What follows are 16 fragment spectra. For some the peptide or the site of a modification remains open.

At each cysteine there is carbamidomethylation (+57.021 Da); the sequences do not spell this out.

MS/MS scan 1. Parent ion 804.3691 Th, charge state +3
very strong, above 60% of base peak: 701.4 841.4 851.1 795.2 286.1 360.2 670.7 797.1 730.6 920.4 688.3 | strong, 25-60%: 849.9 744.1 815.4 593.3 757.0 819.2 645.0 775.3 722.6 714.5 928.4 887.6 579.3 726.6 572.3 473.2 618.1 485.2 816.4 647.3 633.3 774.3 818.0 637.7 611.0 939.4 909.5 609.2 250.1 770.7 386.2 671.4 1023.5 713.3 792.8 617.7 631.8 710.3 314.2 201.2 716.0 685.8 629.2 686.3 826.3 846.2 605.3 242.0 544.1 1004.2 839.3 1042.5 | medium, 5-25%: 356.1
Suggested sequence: VWM(ox)TGSGTQCNMNINEVIANR (0.75); else VWMTGSGTQCNM(ox)NINEVIANR (0.25)
The doubt is over which residue is modified.
Peak annotations, taking the likeliest candidate: [(360.2, "y3"), (473.2, "y4"), (572.3, "y5"), (701.4, "y6"), (815.4, "y7"), (928.4, "y8"), (1042.5, "y9"), (839.3, "y14^2"), (939.4, "y17^2"), (286.1, "b2"), (685.8, "b12^2"), (920.4, "b16^2")]

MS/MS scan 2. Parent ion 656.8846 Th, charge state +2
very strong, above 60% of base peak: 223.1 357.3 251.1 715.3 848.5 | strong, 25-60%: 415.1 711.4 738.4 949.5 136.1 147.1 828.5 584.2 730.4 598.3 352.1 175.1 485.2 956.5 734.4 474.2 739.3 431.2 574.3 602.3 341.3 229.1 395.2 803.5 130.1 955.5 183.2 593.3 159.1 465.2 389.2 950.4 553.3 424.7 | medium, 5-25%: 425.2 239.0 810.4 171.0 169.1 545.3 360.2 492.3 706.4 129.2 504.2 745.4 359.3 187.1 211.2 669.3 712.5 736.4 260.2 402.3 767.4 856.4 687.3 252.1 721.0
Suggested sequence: SYLTHLIQPLK (0.99)
Peak annotations: [(147.1, "y1"), (260.2, "y2"), (357.3, "y3"), (485.2, "y4"), (598.3, "y5"), (711.4, "y6"), (848.5, "y7"), (424.7, "y7^2"), (949.5, "y8"), (251.1, "b2"), (465.2, "b4"), (602.3, "b5"), (715.3, "b6"), (828.5, "b7"), (956.5, "b8"), (810.4, "b7-H2O"), (223.1, "a2"), (687.3, "a6"), (136.1, "Imm-Y"), (712.5, "y6+i"), (950.4, "y8+i")]

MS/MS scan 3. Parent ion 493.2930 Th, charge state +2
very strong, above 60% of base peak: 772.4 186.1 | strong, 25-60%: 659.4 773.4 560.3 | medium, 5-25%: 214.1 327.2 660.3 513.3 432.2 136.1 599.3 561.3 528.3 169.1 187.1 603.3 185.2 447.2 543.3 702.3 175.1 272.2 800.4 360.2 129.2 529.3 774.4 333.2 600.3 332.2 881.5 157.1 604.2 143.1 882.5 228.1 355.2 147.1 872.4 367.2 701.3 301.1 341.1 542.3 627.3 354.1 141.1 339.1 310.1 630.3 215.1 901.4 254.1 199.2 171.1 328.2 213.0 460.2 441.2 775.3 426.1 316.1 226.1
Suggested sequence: NVLVQVTGR (0.99)
Peak annotations: [(175.1, "y1"), (333.2, "y3"), (432.2, "y4"), (560.3, "y5"), (659.4, "y6"), (772.4, "y7"), (214.1, "b2"), (327.2, "b3"), (157.1, "y1-H2O"), (316.1, "y3-NH3"), (542.3, "y5-H2O"), (310.1, "b3-NH3"), (186.1, "a2"), (561.3, "y5+i"), (660.3, "y6+i"), (773.4, "y7+i")]

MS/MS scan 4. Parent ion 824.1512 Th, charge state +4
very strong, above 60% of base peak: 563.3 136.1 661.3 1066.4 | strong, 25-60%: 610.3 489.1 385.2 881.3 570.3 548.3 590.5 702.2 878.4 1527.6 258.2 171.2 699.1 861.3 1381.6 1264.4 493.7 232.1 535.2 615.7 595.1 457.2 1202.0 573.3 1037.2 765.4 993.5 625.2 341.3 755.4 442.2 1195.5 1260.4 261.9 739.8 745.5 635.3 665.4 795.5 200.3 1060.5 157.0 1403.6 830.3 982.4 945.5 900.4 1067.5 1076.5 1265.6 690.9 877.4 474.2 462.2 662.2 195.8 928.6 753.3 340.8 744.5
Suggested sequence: ATTTM(ox)ATAIYAGAEAVQVFSDIEELMTVSEK (0.60)
Peak annotations: [(462.2, "y4"), (563.3, "y5"), (1527.6, "y13"), (765.4, "b8"), (878.4, "b9"), (136.1, "Imm-Y")]

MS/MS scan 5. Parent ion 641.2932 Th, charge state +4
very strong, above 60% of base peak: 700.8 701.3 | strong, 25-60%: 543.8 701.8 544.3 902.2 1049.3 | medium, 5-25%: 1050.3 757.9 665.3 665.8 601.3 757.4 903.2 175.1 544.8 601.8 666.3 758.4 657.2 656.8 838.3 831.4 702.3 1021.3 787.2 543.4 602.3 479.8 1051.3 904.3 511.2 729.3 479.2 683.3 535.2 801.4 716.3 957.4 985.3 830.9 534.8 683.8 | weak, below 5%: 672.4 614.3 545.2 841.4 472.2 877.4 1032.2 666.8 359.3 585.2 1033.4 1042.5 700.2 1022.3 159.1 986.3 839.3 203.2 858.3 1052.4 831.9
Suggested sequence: DAM(ox)NHDSDFIAQDEREEAILAR (0.99)
Peak annotations: [(175.1, "y1"), (359.3, "y3"), (472.2, "y4"), (543.4, "y5"), (801.4, "y7"), (543.8, "y9^2"), (601.3, "y10^2"), (665.3, "y11^2"), (700.8, "y12^2"), (757.9, "y13^2"), (831.4, "y14^2"), (585.2, "b5"), (700.2, "b6"), (787.2, "b7"), (902.2, "b8"), (1049.3, "b9"), (683.3, "b6-NH3"), (159.1, "a2"), (656.8, "y11-H2O^2 or y11-NH3^2"), (903.2, "b8+i"), (1050.3, "b9+i")]

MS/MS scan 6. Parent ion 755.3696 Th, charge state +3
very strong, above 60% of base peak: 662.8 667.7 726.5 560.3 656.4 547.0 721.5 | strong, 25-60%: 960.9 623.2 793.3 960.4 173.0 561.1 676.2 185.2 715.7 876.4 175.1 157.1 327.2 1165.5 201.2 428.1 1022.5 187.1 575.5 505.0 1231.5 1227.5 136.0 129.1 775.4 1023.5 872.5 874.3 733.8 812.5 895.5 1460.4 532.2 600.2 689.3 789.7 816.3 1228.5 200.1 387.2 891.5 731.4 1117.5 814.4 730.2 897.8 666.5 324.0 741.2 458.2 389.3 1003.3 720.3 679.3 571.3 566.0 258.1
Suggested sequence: AEDDNFITNKDEPLTITAEK (0.90)
Peak annotations: [(775.4, "y7"), (872.5, "y8"), (623.2, "y11^2"), (201.2, "b2"), (258.1, "y2-H2O"), (1003.3, "b9-NH3"), (566.0, "b10-H2O^2"), (173.0, "a2")]

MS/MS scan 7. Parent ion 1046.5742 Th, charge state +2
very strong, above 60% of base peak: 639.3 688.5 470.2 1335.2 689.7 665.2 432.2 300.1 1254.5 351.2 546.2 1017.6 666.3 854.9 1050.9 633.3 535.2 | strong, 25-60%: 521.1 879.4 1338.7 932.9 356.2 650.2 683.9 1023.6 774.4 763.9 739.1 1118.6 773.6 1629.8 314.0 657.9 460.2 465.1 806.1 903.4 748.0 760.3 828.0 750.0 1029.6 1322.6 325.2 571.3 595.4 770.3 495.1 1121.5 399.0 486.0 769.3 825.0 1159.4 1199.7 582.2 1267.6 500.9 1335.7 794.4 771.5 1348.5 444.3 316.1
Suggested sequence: (pyro)-QVLDNLLNQVLLLSDAGQR (0.90)
Peak annotations: [(546.2, "y5"), (633.3, "y6"), (1199.7, "y11"), (535.2, "b5-H2O")]

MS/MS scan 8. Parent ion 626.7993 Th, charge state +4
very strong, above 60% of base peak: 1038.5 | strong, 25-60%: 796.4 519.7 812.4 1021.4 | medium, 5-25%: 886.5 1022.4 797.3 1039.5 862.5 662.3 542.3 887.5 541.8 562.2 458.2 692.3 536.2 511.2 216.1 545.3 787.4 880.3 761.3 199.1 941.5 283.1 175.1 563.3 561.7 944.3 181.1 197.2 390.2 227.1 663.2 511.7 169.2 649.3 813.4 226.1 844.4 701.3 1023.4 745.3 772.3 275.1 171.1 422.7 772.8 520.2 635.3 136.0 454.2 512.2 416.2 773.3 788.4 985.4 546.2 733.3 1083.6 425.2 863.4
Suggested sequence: DGKDFVVTVCNFTPQPHSHYR (0.99)
Peak annotations: [(175.1, "y1"), (562.2, "y4"), (796.4, "y6"), (1021.4, "y8"), (511.2, "y8^2"), (635.3, "y10^2"), (772.3, "y12^2"), (416.2, "b4"), (662.3, "b6"), (761.3, "b7"), (862.5, "b8"), (458.2, "y3-NH3"), (283.1, "b3-H2O"), (844.4, "b8-H2O"), (545.3, "b5-H2O or y4-NH3"), (561.7, "b10^2 or y9^2"), (136.0, "Imm-Y"), (663.2, "b6+i"), (797.3, "y6+i")]

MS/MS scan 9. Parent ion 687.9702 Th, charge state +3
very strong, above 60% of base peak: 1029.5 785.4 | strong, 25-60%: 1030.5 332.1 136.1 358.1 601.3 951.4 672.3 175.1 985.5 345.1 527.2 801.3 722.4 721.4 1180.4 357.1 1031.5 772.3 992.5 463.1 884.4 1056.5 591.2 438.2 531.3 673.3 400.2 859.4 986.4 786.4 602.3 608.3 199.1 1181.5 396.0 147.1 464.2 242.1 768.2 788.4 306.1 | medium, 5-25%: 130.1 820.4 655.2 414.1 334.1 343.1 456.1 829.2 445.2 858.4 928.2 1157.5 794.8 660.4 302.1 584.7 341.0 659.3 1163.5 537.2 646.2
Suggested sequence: M(ox)WEQYQNDYENRLEK (0.98)
Peak annotations: [(147.1, "y1"), (659.3, "y5"), (788.4, "y6"), (951.4, "y7"), (1180.4, "y9"), (655.2, "y10^2"), (334.1, "b2"), (463.1, "b3"), (591.2, "b4"), (306.1, "a2"), (136.1, "Imm-Y"), (1181.5, "y9+i")]

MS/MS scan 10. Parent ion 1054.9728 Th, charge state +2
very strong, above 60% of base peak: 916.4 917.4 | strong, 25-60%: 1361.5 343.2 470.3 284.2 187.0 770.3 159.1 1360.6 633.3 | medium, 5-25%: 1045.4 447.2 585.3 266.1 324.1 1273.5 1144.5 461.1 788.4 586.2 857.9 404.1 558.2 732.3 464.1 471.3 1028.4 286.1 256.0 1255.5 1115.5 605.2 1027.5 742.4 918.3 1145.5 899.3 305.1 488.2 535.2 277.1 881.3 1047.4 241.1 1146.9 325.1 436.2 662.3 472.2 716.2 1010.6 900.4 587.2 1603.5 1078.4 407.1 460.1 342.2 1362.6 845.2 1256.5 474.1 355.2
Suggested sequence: DAVGYGWSEVEPSFDWHK (0.99)
Peak annotations: [(284.2, "y2"), (470.3, "y3"), (585.3, "y4"), (732.3, "y5"), (916.4, "y7"), (1045.4, "y8"), (1144.5, "y9"), (1273.5, "y10"), (1360.6, "y11"), (187.0, "b2"), (286.1, "b3"), (343.2, "b4"), (266.1, "y2-H2O"), (899.3, "y7-NH3"), (1027.5, "y8-H2O"), (1028.4, "y8-NH3"), (488.2, "b5-H2O"), (535.2, "a6"), (471.3, "y3+i"), (1145.5, "y9+i")]

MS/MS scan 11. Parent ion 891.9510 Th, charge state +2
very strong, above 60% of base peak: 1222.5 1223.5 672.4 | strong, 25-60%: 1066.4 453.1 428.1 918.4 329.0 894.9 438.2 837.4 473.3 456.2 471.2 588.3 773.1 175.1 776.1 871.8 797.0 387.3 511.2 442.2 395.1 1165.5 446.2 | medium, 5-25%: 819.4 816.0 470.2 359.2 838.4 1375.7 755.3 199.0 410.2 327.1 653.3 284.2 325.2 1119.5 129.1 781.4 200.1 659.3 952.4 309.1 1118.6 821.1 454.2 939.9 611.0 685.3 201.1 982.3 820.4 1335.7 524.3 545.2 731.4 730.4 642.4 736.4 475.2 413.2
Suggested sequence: QSQGSISIYM(ox)PESVIK (0.90)
Peak annotations: [(359.2, "y3"), (446.2, "y4"), (672.4, "y6"), (819.4, "y7"), (982.3, "y8"), (129.1, "y1-H2O"), (1165.5, "y10-NH3"), (199.0, "b2-NH3"), (327.1, "b3-NH3"), (470.2, "b5-H2O"), (471.2, "b5-NH3")]

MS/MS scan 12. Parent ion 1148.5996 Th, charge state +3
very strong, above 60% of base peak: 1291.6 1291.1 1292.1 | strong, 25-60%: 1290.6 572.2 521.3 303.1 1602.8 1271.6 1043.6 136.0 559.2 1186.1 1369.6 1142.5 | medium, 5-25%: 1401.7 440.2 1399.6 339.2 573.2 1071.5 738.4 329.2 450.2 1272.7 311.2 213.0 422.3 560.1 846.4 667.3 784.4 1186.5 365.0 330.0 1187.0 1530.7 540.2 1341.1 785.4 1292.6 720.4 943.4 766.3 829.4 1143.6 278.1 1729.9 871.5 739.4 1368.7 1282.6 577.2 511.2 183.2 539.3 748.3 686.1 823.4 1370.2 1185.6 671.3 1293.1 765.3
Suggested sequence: ETYNSLGVPIGATVQAIQAMKEVTASLVGPDAGR (0.99)
Peak annotations: [(303.1, "y3"), (572.2, "y6"), (671.3, "y7"), (784.4, "y8"), (871.5, "y9"), (1043.6, "y11"), (1142.5, "y12"), (1271.6, "y13"), (1399.6, "y14"), (1729.9, "y17"), (1071.5, "y21^2"), (1186.1, "y24^2"), (1291.1, "y26^2"), (1368.7, "y28^2"), (765.3, "b7"), (213.0, "b2-H2O"), (846.4, "b8-H2O"), (943.4, "b9-H2O"), (577.2, "b5-H2O or y17^3"), (748.3, "b7-NH3 or y22^3"), (1530.7, "y15 or b15"), (136.0, "Imm-Y"), (573.2, "y6+i"), (1143.6, "y12+i"), (1272.7, "y13+i")]

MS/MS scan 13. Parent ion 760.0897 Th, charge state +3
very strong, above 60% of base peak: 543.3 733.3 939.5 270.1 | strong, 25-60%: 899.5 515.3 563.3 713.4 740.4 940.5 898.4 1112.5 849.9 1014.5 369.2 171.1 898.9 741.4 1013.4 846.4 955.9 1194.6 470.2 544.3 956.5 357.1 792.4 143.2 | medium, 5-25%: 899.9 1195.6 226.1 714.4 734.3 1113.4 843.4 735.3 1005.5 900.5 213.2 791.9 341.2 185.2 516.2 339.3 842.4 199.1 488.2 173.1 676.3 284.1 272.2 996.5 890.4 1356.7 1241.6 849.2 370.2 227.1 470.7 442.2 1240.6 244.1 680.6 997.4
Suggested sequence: GLVVIVDNLDKVDSAPKPWGR (0.99)
Peak annotations: [(515.3, "y4"), (740.4, "y6"), (898.4, "y8"), (1013.4, "y9"), (1112.5, "y10"), (1240.6, "y11"), (791.9, "y14^2"), (849.9, "y15^2"), (899.5, "y16^2"), (955.9, "y17^2"), (1005.5, "y18^2"), (171.1, "b2"), (270.1, "b3"), (369.2, "b4"), (143.2, "a2"), (341.2, "a4"), (516.2, "y4+i"), (1113.4, "y10+i")]

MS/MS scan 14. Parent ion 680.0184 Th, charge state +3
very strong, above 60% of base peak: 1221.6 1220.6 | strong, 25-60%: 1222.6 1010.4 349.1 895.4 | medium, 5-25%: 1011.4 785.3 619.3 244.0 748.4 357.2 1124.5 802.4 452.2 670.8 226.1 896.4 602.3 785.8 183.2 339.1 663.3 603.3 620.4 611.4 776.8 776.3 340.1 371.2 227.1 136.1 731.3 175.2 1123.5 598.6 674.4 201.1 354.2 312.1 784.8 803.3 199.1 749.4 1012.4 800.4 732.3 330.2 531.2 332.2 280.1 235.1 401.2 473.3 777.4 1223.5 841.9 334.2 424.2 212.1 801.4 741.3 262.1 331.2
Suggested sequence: QDIIPNHPIDFEFTPVR (0.99)
Peak annotations: [(175.2, "y1"), (371.2, "y3"), (619.3, "y5"), (748.4, "y6"), (895.4, "y7"), (1010.4, "y8"), (1123.5, "y9"), (1220.6, "y10"), (785.3, "y13^2"), (841.9, "y14^2"), (244.0, "b2"), (357.2, "b3"), (731.3, "y6-NH3"), (226.1, "b2-H2O"), (339.1, "b3-H2O"), (452.2, "b4-H2O"), (663.3, "b6-H2O"), (800.4, "b7-H2O"), (749.4, "y6+i"), (896.4, "y7+i"), (1011.4, "y8+i")]

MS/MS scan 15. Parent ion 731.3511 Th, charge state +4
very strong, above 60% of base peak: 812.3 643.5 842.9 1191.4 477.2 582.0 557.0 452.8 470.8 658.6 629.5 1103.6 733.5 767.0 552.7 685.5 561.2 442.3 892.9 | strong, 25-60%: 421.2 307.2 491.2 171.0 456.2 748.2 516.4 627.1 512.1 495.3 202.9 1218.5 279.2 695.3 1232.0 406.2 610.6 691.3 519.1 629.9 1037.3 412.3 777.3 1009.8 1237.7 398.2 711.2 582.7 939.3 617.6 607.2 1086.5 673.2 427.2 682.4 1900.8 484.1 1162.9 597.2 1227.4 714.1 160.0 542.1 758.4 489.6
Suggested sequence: QPNLEGNFFDELCISPQETIEDAKK (0.40)
Peak annotations: [(1232.0, "b21^2")]

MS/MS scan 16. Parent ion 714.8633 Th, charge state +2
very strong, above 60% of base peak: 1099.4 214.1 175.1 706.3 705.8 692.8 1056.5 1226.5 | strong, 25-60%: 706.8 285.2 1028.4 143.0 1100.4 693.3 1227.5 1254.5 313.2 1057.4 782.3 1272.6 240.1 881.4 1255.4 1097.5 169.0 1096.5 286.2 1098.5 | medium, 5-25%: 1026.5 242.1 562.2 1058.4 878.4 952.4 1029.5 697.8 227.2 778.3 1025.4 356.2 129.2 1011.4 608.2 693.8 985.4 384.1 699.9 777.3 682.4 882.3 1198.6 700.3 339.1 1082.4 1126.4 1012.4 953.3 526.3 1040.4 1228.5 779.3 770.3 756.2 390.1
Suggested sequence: RKGM(ox)PSPPQQMR (0.98)
Peak annotations: [(175.1, "y1"), (562.2, "y4"), (756.2, "y6"), (1272.6, "y11"), (285.2, "b2"), (770.3, "b7"), (1254.5, "b11"), (1126.4, "y10-H2O"), (129.2, "a1"), (705.8, "p-H2O^2"), (1255.4, "b11+i")]

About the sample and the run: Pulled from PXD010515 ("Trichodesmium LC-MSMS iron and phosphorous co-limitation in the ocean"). Sample organism: Trichodesmium erythraeum IMS101. Recorded for this sample: strain: IMS101. The proteins were cleaved with trypsin. Instrument used: Orbitrap Fusion. Fragment masses are of low resolution, good to about 0.5 m/z.